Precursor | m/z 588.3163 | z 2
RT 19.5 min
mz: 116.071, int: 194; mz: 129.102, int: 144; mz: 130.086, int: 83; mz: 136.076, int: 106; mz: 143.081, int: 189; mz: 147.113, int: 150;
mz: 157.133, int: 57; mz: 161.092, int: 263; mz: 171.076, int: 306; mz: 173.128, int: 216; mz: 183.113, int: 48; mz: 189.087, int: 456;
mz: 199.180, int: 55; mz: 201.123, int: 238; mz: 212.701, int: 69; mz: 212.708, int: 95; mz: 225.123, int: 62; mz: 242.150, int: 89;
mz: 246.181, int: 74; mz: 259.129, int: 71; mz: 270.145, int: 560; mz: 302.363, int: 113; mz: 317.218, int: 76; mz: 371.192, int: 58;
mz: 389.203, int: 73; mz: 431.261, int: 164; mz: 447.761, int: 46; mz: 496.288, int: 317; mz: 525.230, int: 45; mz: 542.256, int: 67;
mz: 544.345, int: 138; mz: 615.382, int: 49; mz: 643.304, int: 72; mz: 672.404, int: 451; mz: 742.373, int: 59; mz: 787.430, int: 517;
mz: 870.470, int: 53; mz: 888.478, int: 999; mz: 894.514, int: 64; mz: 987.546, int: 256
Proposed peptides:
#1 STVTDGALNAVK	0.99
Mods: none
Calculated mass: 1174.6194 Da
Order not fixed by the main ion series: S1-T2
Annotated peaks: 147.113 y1+ | 246.181 y2+ | 317.218 y3+ | 431.261 y4+ | 544.345 y5+ | 615.382 y6+ | 672.404 y7+ | 787.430 y8+ | 888.478 y9+ | 987.546 y10+ | 189.087 b2+ | 389.203 b4+ | 129.102 y1-H2O+ | 130.086 y1-NH3+ | 870.470 y9-H2O+ | 171.076 b2-H2O+ | 270.145 b3-H2O+ | 371.192 b4-H2O+ | 161.092 a2+ | 173.128 int TV-CO | 183.113 int TV-H2O | 201.123 int TV | 242.150 int GAL

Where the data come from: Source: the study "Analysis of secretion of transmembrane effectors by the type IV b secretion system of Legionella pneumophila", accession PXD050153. The sample derives from Legionella pneumophila. Digested with trypsin. Mass spectrometer Q Exactive, fragmentation HCD.